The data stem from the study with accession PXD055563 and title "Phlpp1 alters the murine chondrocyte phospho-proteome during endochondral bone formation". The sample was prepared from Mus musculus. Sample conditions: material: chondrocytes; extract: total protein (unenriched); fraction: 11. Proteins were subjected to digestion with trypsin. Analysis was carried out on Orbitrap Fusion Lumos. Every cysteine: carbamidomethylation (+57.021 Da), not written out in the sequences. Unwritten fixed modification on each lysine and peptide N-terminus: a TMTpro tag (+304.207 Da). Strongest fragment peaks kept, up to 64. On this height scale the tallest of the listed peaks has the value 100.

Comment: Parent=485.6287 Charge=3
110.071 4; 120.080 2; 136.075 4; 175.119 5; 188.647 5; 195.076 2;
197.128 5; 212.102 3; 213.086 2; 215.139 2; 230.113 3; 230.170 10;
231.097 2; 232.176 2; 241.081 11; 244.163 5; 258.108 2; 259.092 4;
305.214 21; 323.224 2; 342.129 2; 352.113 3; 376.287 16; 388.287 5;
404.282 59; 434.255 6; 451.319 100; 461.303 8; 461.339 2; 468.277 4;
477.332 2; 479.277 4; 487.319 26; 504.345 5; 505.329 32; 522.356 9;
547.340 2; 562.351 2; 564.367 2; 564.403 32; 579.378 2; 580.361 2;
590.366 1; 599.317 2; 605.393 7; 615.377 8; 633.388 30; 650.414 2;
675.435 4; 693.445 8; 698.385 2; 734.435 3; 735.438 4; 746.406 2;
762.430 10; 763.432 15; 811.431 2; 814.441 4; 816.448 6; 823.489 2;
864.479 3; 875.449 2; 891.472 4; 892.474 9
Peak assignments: 212.102 -> int TQ-H2O, 230.113 -> int TQ, 231.097 -> int EE-CO, 241.081 -> int EE-H2O, 258.108 -> int QE, 259.092 -> int EE, 305.214 -> intact tag, 376.287 -> a1, 404.282 -> b1, 451.319 -> y1, 477.332 -> a2, 487.319 -> b2-H2O, 505.329 -> b2, 564.403 -> y2, 605.393 -> a3, 615.377 -> b3-H2O, 633.388 -> b3, 675.435 -> y3-H2O, 693.445 -> y3, 734.435 -> a4, 762.430 -> b4, 891.472 -> b5
Leading candidate: VTQEEIK
P(correct): 98%
Modifications: only the fixed ones | Formula: C52[13C]14H113N11[15N]4O20 | Calculated monoisotopic mass: 1453.8637 Da | Precursor mass error: +0.4 ppm | Intensity explained: 71% | Bonds covered: 6 of 6 | Measured neutral mass: 1453.864 Da | Order not shown by the fragments: none